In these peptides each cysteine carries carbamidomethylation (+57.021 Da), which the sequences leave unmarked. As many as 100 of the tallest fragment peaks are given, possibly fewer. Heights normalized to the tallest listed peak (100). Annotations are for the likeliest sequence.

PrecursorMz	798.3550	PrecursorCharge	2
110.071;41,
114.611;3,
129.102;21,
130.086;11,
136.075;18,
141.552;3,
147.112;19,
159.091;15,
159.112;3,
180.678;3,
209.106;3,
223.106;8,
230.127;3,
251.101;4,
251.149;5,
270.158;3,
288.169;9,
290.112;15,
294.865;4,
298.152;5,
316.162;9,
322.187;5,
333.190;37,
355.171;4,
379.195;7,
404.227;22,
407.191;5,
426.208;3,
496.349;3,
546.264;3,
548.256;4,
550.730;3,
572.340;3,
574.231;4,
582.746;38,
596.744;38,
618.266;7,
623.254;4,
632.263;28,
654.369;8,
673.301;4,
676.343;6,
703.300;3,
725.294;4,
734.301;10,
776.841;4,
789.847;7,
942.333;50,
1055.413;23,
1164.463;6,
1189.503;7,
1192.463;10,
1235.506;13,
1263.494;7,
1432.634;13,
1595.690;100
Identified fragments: 110.07 Imm-H; 129.10 y1-H2O; 130.09 y1-NH3; 136.08 Imm-Y; 147.11 y1; 159.09 Imm-W; 223.11 a2; 251.10 b2; 251.15 int(LH); 290.11 b3-H2O; 316.16 y2-NH3; 322.19 int(LHA); 333.19 y2; 379.20 a4; 404.23 y3; 407.19 b4; 596.74 b10²⁺; 623.25 b11-H2O²⁺; 632.26 b11²⁺; 654.37 y5; 673.30 y11²⁺; 725.29 b12²⁺; 789.85 prec-NH3²⁺; 942.33 b8; 1055.41 b9; 1189.50 y9; 1192.46 b10; 1263.49 b11; 1432.63 y12; 1595.69 prec
Match: YSGVCHTDLHAWK with a sodium ion in place of a proton (+21.982 Da) (unlocalised) 0.90

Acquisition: Species sampled: Saccharomycopsis capsularis. Sample conditions: strain: CBS 5064; material: cells; treatment: sporulation conditions; medium: YM agar; time: 24 days at 25 °C. The sample was digested using trypsin. Instrument | Q Exactive. Peaks come from MaxQuant's processed lists, in which most multiply charged fragments are given as 1+.